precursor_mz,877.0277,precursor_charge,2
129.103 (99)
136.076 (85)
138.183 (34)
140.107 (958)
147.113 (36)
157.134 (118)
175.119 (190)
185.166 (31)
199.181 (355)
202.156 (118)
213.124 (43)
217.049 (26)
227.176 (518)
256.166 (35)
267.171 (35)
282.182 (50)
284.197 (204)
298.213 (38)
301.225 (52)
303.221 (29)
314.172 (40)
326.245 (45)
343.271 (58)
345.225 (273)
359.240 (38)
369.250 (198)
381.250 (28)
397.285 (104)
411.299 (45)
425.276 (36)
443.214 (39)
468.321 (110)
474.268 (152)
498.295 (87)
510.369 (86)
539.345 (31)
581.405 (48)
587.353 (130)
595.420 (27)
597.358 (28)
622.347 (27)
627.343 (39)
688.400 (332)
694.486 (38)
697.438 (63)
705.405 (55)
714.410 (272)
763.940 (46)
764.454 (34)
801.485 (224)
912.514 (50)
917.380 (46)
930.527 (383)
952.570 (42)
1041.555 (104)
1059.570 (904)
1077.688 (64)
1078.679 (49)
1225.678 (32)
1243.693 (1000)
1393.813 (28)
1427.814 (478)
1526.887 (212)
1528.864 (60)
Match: ILVK[+56.0262]K[+56.0262]EELTLEGIR (fairly high, 90%)
Formula: C80H141N19O24 | Bonds covered: 11 of 13 | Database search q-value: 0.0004 | Species: Homo sapiens | Observed mass: 1752.041 Da | Order taken from the database: G12-I13
Fragment annotation: 175.119 = y1; 199.181 = a2; 227.176 = b2; 284.197 = internal VK[+56.0262]; 314.172 = internal K[+56.0262]E; 326.245 = b3; 345.225 = y3; 369.250 = internal K[+56.0262]K[+56.0262]; 443.214 = internal K[+56.0262]EE; 468.321 = internal VK[+56.0262]K[+56.0262]; 474.268 = y4; 498.295 = internal K[+56.0262]K[+56.0262]E; 510.369 = b4; 581.405 = internal LVK[+56.0262]K[+56.0262]; 587.353 = y5; 597.358 = internal VK[+56.0262]K[+56.0262]E; 622.347 = y10++; 688.400 = y6; 694.486 = b5; 705.405 = y11-H2O++; 714.410 = y11++; 763.940 = y12++; 801.485 = y7; 912.514 = y8-H2O; 930.527 = y8; 952.570 = b7; 1041.555 = y9-H2O; 1059.570 = y9; 1225.678 = y10-H2O; 1243.693 = y10; 1427.814 = y11; 1526.887 = y12

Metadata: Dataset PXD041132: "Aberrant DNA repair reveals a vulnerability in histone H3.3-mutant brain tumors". The sample derives from Homo sapiens. Experimental condition: strain: U2OS; material: cells (histone gel bands from total extract). The proteins underwent trypsin digestion. Acquisition: HCD on Q Exactive HF.